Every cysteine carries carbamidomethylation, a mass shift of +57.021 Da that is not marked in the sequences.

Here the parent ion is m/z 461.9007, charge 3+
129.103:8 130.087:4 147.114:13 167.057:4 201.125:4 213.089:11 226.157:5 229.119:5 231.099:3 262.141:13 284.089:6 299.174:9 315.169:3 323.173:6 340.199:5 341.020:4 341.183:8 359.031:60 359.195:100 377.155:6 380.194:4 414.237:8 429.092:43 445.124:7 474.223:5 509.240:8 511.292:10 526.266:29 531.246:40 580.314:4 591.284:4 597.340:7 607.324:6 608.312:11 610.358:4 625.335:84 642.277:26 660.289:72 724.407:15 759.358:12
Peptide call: NPKGEVVEGDPDK [99%]
Molecular formula: C58H94N16O23 | Theoretical neutral mass: 1382.6678 Da | Intensity explained: 78% | Protein: Mitochondrial import inner membrane translocase subunit TIM44 (TIMM44, O43615) | Organism: Homo sapiens | Measured neutral mass: 1382.680 Da | Stretches of unproven order: N1-K3, G4-E5
Peak labels: 147.114 -> y1, 262.141 -> y2, 359.195 -> y3, 474.223 -> y4, 531.246 -> y5, 660.289 -> y6, 759.358 -> y7, 340.199 -> b3, 526.266 -> b5, 625.335 -> b6, 724.407 -> b7, 129.103 -> y1-H2O, 130.087 -> y1-NH3, 341.183 -> y3-H2O, 642.277 -> y6-H2O, 323.173 -> b3-NH3, 380.194 -> b4-NH3, 509.240 -> b5-NH3, 607.324 -> b6-H2O, 608.312 -> b6-NH3, 597.340 -> a6, 201.125 -> internal EV-CO, 213.089 -> internal DP, 226.157 -> internal PK, 229.119 -> internal EV, 315.169 -> internal KGE, 414.237 -> internal KGEV, 511.292 -> internal PKGEV, 610.358 -> internal PKGEVV

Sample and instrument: The analysed material came from Homo sapiens. The digest was prepared with trypsin. Spectra were acquired by HCD fragmentation.